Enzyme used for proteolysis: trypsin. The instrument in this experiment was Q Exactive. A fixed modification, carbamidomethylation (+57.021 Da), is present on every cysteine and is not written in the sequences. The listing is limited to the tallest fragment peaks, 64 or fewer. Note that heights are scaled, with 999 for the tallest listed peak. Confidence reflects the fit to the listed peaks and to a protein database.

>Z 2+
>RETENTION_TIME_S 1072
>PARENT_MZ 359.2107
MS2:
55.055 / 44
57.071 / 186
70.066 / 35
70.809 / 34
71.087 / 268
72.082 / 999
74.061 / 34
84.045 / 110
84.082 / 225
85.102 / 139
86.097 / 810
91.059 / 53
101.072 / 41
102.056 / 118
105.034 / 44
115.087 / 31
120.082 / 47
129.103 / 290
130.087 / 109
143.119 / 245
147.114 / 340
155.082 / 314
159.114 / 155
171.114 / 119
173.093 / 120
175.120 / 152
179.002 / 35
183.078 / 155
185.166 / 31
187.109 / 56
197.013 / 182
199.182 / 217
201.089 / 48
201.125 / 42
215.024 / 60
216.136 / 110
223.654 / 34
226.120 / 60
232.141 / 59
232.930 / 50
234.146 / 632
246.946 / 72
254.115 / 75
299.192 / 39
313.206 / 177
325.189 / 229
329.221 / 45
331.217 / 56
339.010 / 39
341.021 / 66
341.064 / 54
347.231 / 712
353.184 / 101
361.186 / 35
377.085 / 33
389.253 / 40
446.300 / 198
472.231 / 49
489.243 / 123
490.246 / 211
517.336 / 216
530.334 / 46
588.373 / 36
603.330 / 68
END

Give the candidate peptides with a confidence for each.
EAAVLSK
Certainty: 99%

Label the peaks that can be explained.
- 147.114: y1+
- 234.146: y2+
- 347.231: y3+
- 446.300: y4+
- 223.654: y4++
- 517.336: y5+
- 588.373: y6+
- 201.089: b2+
- 129.103: y1-H2O+
- 130.087: y1-NH3+
- 216.136: y2-H2O+
- 329.221: y3-H2O+
- 183.078: b2-H2O+
- 254.115: b3-H2O+
- 353.184: b4-H2O+
- 102.056: a1+
- 173.093: a2+
- 143.119: int(AV-CO)
- 171.114: int(AV)
- 201.125: int(LS)
- 72.082: Imm-V
- 84.045: Imm-E-H2O
- 84.082: Imm-K-NH3
- 86.097: Imm-L/I